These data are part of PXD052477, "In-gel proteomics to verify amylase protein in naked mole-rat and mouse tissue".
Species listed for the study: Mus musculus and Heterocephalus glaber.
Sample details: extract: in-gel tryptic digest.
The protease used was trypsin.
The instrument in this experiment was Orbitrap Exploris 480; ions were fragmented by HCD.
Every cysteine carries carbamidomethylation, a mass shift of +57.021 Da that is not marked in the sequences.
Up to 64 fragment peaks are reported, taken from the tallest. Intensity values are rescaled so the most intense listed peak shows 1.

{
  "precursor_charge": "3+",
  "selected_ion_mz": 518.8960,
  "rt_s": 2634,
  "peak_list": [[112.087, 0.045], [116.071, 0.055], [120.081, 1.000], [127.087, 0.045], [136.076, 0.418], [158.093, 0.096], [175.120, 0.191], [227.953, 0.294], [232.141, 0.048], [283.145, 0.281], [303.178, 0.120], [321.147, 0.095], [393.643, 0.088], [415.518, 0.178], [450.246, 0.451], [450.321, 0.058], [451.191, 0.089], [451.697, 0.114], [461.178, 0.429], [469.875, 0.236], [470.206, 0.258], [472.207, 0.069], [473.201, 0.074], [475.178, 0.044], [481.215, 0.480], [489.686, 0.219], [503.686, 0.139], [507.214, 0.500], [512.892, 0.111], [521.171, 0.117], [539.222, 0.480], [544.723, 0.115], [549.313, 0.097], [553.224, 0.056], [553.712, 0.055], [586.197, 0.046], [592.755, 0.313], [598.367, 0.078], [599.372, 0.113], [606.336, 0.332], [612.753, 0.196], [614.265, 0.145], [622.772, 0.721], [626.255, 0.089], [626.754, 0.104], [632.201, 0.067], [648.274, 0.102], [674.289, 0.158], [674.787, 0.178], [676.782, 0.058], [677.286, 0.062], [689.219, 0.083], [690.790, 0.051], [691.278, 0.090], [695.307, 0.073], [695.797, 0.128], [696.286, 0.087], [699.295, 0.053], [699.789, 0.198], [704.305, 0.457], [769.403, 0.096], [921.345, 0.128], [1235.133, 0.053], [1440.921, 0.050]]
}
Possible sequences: {"FYGPEGPYGVFAGR with a calcium ion in place of two protons (+37.947 Da); the site is not settled": "fairly high"}
Annotated peaks: 112.087 -> immonium R-NH3, 120.081 -> immonium F, 136.076 -> immonium Y, 158.093 -> y1-NH3, 175.120 -> y1, 232.141 -> y2, 283.145 -> a2, 303.178 -> y3, 415.518 -> y12³⁺, 450.246 -> y4, 469.875 -> y13³⁺, 470.206 -> y13³⁺ isotope, 512.892 -> parent-H2O³⁺, 549.313 -> y5, 606.336 -> y6, 614.265 -> y12-NH3²⁺, 622.772 -> y12²⁺, 632.201 -> b5, 689.219 -> b6, 695.307 -> y13-H2O²⁺, 695.797 -> y13-NH3²⁺, 704.305 -> y13²⁺, 769.403 -> y7